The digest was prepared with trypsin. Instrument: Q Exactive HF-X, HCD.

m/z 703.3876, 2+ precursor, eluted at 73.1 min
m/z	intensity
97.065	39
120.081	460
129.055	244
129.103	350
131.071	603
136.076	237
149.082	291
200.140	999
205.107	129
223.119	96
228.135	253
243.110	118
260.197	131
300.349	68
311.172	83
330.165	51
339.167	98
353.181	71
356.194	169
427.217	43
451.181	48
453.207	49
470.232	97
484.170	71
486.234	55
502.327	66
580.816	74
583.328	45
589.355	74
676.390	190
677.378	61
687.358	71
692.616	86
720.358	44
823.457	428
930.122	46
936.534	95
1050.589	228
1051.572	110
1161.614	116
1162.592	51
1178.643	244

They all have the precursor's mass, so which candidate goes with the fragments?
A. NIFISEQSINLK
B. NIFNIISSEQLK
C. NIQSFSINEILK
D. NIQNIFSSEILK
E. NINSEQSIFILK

Choice D (NIQNIFSSEILK). Compare the matched b and y ions: 3 for A, 3 for B, 6 for C, 12 for D and 3 for E.

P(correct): 99%
Peak annotations: 120.081 imm F | 129.103 y1-H2O | 200.140 a2 | 228.135 b2 | 243.110 int. QN | 260.197 y2 | 330.165 int. SEI | 339.167 b3-NH3 | 356.194 b3 | 451.181 int. FSSE | 453.207 b4-NH3 | 470.232 b4 | 502.327 y4 | 580.816 y10-H2O 2+ | 583.328 b5 | 589.355 y5 | 676.390 y6 | 823.457 y7 | 936.534 y8 | 1050.589 y9 | 1161.614 y10-NH3 | 1178.643 y10